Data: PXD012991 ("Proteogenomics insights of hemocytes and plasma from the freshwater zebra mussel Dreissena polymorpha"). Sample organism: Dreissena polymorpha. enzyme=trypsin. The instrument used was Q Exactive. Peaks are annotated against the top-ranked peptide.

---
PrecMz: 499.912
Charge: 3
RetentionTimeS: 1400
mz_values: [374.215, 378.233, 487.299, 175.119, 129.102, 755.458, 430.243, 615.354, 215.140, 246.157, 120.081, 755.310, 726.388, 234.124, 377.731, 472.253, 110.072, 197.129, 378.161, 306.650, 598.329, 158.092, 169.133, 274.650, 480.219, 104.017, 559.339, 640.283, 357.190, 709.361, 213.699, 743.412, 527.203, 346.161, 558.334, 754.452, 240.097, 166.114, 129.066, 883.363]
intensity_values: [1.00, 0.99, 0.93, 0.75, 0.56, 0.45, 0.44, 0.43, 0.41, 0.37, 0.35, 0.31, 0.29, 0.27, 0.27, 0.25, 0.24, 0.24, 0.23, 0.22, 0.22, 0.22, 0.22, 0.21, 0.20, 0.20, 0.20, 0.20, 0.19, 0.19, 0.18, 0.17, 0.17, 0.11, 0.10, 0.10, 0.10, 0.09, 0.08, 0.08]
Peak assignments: imm H (110.072) | y1-NH3 (158.092) | y1 (175.119) | y2 (246.157) | y3-NH3 (357.190) | y3 (374.215) | b6++ (378.161) | internal-HNLD (480.219) | y4 (487.299) | b4 (527.203) | y5-NH3 (598.329) | y5 (615.354) | b5 (640.283) | y6-NH3 (726.388) | y6 (743.412) | b6 (755.310) | b7 (883.363)
Top hit: M[Oxidation]QHNLDQQIQAR, 99%
Elemental formula: C60H100N22O21S
Bonds covered: 8 of 11
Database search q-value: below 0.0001